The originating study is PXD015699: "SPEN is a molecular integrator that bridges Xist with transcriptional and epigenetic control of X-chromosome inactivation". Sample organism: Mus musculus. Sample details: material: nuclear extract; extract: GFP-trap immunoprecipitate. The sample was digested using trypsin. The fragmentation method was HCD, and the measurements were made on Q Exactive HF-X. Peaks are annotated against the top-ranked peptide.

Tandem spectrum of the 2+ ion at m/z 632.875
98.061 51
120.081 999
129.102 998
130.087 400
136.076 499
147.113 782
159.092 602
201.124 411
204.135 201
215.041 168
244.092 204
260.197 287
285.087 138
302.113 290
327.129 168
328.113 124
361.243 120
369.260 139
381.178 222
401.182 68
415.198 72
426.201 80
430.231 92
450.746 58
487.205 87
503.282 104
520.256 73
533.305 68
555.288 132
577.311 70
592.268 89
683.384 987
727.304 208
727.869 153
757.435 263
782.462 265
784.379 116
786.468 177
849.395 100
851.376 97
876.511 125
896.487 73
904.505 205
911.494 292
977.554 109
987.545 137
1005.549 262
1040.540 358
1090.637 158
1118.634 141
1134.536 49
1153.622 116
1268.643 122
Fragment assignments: y1 +K 147.113 | y2 +L 260.197 | y3 +T 361.243 | y8 896.487 | b3 +RVL 369.260 | b7 757.435 | b8 +F 904.505 | b9 +T 1005.549 | b9++ 503.282 | b10 +L 1118.634 | y1-H2O 129.102 | y1-NH3 130.087 | y10-H2O 1090.637 | b6-NH3 683.384 | b9-H2O 987.545 | a8 876.511 | a9 977.554 | Imm-F 120.081
Interpretation: RVLPSFGFTLK
Probability: 99%
Elemental formula: C61H97N15O14; Monoisotopic mass: 1263.7339 Da; Share of listed intensity explained: 51%; Cleavages seen: 5 of 10; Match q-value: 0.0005; Protein's organism: Mus musculus; Order not shown by the fragments: R1-L3, P4-G7
Likely co-fragmented peptide: QDTVWDIEEVPRPEGK, 3+, precursor 633.31. Ions: y2 204.135 | b2 244.092 | y4 430.231 | y8 911.494 | y9 1040.540 | y10 1153.622 | y11 1268.643